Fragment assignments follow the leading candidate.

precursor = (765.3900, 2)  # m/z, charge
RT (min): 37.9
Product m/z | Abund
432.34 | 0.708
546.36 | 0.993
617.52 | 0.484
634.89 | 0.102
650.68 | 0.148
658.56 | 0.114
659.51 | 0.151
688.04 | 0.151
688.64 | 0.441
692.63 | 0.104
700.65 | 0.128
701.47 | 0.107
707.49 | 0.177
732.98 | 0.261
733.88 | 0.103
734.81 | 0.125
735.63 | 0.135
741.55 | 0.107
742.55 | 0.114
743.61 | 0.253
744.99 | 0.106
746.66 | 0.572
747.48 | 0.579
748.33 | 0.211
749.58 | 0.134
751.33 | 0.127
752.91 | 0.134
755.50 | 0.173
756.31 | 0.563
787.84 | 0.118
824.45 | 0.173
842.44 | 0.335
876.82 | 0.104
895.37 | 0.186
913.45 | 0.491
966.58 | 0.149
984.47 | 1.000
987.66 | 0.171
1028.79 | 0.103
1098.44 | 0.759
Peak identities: 432.34 y3 +PC[+57.0215]R, 546.36 y4 +N, 617.52 y5 +A, 688.64 y6 +A, 987.66 y9 +DLA, 659.51 y12^2 +QTT, 658.56 b6, 842.44 b8 +LA, 913.45 b9 +A, 984.47 b10 +A, 1098.44 b11 +N, 824.45 b8-H2O, 966.58 b10-H2O, 756.31 prec-H2O^2
Proposed peptide: VLQTTDLAAANPC[+57.0215]R
Est. probability: 0.99
Modified residues: carbamidomethylation on C13
Chemical formula: C63H108N20O22S
Calculated mass: 1528.7668 Da
Precursor mass error: -0.9 ppm
Explained intensity: 59%
Cleavages seen: 7 of 13
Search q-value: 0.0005
Protein match: Mitochondrial RNA binding complex 1 subunit (Tb03.30P12.70, Q57ZF2)
Location: 114-127
Species: Trypanosoma brucei
Residues the ladder does not order: V1-L2, Q3-T5, L7-A8, P12-R14

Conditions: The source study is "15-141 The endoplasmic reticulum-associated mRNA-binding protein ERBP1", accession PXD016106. The sample under study is from Trypanosoma brucei. Tandem affinity purification of TAP-ERBP1 (IgG sepharose, TEV cleavage, calmodulin column, EGTA elution) from bloodstream-form T. brucei; co-purifying proteins analysed by LC-MS on an LTQ Orbitrap; label-free quantification. Sample details: material: bloodstream-form cells, affinity-purified protein complexes; extract: tandem affinity purification eluate. The proteins had been digested by trypsin. Spectra were recorded on LTQ Orbitrap using CID fragmentation. Fragments were measured at unit resolution, so match them within 0.5 m/z.